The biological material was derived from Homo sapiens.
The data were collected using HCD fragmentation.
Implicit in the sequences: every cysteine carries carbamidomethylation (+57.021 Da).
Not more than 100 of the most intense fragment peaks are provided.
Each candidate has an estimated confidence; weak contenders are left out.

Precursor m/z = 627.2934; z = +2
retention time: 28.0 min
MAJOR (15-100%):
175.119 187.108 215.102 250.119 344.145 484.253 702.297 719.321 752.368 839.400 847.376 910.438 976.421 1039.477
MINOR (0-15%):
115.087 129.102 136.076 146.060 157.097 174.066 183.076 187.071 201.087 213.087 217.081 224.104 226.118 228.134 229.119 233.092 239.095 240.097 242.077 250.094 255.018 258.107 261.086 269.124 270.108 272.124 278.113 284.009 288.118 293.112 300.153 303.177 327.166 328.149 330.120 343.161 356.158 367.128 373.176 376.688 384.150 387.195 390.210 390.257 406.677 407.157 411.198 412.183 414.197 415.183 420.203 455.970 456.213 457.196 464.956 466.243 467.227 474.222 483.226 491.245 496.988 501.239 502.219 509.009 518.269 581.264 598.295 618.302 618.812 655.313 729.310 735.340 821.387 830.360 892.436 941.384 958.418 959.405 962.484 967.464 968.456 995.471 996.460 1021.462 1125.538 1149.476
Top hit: DVEASPGNPPDR, 0.99
Modified residues: none; Error: +3.1 ppm; Matched intensity: 57%; Source protein: Transmembrane protein 51 (TMEM51, Q9NW97)
Peak identities: [(175.119, "y1"), (183.076, "int. EA-H2O"), (187.108, "a2"), (201.087, "int. EA"), (213.087, "int. PD"), (215.102, "b2"), (229.119, "int. VE"), (269.124, "int. PGN"), (270.108, "int. EAS-H2O"), (288.118, "int. EAS"), (300.153, "int. VEA"), (344.145, "b3"), (356.158, "int. SPGN"), (376.688, "y7++"), (387.195, "y3"), (411.198, "y8-H2O++"), (415.183, "b4"), (420.203, "y8++"), (466.243, "y4-H2O"), (467.227, "y4-NH3"), (474.222, "a5"), (484.253, "y4"), (502.219, "b5"), (598.295, "y5"), (655.313, "y6"), (735.340, "y7-NH3"), (752.368, "y7"), (821.387, "y8-H2O"), (839.400, "y8"), (892.436, "y9-H2O"), (910.438, "y9"), (1021.462, "y10-H2O"), (1039.477, "y10")]